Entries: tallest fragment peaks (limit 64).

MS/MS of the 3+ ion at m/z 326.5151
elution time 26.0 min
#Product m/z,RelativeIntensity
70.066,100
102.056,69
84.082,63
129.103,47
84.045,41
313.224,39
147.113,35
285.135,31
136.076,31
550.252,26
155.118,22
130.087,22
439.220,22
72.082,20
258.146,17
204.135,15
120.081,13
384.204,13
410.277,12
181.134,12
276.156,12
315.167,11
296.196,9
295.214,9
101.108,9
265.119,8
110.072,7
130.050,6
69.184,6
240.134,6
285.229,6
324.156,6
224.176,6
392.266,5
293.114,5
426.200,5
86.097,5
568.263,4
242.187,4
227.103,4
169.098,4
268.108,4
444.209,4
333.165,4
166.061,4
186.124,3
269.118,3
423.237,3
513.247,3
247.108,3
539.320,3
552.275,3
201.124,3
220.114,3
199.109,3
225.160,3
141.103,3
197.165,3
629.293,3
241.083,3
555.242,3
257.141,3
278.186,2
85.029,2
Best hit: KLAPEYEK, probability 99%
Chemical formula: C45H72N10O14; Calculated monoisotopic mass: 976.5229 Da; Precursor error: +0.5 ppm; Explained intensity: 74%; From protein: Protein disulfide-isomerase A4 (Pdia4, P08003); Location: 204-211; Neutral mass: 976.523 Da; Order not shown by the fragments: K1-L2
Interpreted peaks: 147.113 y1, 276.156 y2, 439.220 y3, 220.114 y3(2+), 568.263 y4, 333.165 y5(2+), 242.187 b2, 313.224 b3, 410.277 b4, 539.320 b5, 129.103 y1-H2O, 130.087 y1-NH3, 258.146 y2-H2O, 550.252 y4-H2O, 324.156 y5-H2O(2+), 224.176 b2-H2O, 225.160 b2-NH3, 295.214 b3-H2O, 296.196 b3-NH3, 392.266 b4-H2O, 101.108 a1, 285.229 a3, 141.103 internal AP-CO, 169.098 internal AP, 199.109 internal PE-CO, 227.103 internal PE, 265.119 internal EY-CO, 293.114 internal EY, 70.066 Imm-P, 84.045 Imm-E-H2O, 84.082 Imm-K-NH3, 86.097 Imm-L/I, 102.056 Imm-E, 136.076 Imm-Y

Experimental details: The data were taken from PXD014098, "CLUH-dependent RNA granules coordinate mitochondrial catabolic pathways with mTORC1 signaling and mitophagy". Species sampled: Mus musculus. Protease used: trypsin. Instrument: Q Exactive (fragmentation by HCD).